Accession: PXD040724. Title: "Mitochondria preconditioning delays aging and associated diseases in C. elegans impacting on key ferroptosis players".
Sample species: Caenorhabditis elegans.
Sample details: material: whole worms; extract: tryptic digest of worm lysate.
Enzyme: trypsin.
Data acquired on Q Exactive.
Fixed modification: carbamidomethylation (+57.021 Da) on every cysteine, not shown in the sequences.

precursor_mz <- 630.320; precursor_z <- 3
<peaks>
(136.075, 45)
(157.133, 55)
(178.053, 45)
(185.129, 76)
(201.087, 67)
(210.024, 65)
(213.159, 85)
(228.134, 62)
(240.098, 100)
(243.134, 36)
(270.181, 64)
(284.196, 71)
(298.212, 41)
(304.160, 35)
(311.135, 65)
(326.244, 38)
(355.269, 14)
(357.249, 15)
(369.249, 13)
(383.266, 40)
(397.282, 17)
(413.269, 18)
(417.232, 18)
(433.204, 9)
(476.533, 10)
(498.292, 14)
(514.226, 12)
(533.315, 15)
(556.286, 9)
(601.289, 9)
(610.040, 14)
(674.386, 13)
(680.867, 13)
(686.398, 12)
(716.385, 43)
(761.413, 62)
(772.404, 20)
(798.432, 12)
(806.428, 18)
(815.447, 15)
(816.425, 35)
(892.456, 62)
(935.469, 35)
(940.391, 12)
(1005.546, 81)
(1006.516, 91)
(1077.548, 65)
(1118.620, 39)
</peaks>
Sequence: EQAEANQILMSLKEER, 99%
Modifications: none
Chemical formula: C78H133N23O29S
Calculated monoisotopic mass: 1887.9360 Da
Share of listed intensity explained: 32%
Bond coverage: 10 of 15
Source protein: Importin N-terminal domain-containing protein (xpo-1, Q23089)
Marked peaks:
mz,ion
240.098,b2-H2O
304.160,y2
311.135,b3-H2O
433.204,y3
674.386,y5
680.867,y11++
716.385,y12++
761.413,y6
772.404,y13-NH3++
816.425,y14++
892.456,y7
1005.546,y8
1118.620,y9